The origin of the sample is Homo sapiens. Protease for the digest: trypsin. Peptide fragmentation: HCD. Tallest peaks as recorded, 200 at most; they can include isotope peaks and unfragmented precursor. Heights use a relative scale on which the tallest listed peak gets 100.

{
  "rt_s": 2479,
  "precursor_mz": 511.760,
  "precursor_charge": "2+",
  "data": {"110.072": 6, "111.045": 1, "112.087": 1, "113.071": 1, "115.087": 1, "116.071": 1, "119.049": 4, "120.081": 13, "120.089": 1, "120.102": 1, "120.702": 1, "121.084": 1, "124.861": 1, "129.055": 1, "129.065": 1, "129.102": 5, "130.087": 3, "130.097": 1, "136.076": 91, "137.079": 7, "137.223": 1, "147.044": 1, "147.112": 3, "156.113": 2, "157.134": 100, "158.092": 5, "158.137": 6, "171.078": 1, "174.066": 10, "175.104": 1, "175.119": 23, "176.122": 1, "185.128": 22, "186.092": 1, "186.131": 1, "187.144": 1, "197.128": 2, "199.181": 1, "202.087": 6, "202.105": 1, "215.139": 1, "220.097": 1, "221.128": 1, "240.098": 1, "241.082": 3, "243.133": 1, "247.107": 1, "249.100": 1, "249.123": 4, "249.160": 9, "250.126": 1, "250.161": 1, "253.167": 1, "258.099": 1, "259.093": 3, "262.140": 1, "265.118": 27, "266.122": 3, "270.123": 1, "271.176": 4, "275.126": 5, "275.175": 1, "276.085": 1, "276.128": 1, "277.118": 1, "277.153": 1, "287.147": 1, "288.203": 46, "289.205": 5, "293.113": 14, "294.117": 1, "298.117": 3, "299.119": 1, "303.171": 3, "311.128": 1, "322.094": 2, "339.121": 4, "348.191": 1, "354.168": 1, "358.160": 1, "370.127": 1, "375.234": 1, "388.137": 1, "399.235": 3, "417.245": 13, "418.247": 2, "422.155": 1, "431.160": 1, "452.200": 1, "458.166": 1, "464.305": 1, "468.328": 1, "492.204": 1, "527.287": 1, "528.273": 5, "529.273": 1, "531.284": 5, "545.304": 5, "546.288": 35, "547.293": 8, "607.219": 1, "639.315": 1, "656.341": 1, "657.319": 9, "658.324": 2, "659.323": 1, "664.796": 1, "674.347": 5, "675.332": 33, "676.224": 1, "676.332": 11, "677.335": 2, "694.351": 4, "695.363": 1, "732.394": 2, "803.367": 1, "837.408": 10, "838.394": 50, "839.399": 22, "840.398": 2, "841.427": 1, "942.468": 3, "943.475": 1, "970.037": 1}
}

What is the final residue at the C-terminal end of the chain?
It is arginine (R).

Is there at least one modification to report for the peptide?
Affirmative: deamidation on Q5.

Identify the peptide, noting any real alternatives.
ALYEQ[+0.9840]EIR
Certainty: 99%
Competing matches: none

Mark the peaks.
112.087 is immonium R-NH3 | 136.076 is immonium Y | 137.079 is immonium Y isotope | 157.134 is a2 | 158.092 is y1-NH3 | 158.137 is a2 isotope | 175.119 is y1 | 176.122 is y1 isotope | 185.128 is b2 | 186.131 is b2 isotope | 215.139 is int(EI-CO) | 241.082 is int(EQ[+0.9840]-H2O) | 243.133 is int(EI) | 249.160 is int(LY-CO) | 250.161 is int(LY-CO) isotope | 259.093 is int(EQ[+0.9840]) | 265.118 is int(YE-CO) | 266.122 is int(YE-CO) isotope | 271.176 is y2-NH3 | 277.153 is int(LY) | 288.203 is y2 | 289.205 is y2 isotope | 293.113 is int(YE) | 294.117 is int(YE) isotope | 348.191 is b3 | 370.127 is int(EQ[+0.9840]E-H2O) | 388.137 is int(EQ[+0.9840]E) | 399.235 is y3-H2O | 417.245 is y3 | 418.247 is y3 isotope | 422.155 is int(YEQ[+0.9840]) | 528.273 is y4-H2O | 529.273 is y4-H2O isotope | 546.288 is y4 | 547.293 is y4 isotope | 657.319 is y5-H2O | 658.324 is y5-H2O isotope | 659.323 is y5-H2O 2nd isotope | 675.332 is y5 | 676.332 is y5 isotope | 677.335 is y5 2nd isotope | 838.394 is y6 | 839.399 is y6 isotope | 840.398 is y6 2nd isotope

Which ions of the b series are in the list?
b2 and b3.

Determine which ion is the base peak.
m/z 157.134 is a2: the first 2 residues (AL), charge 1+, minus CO.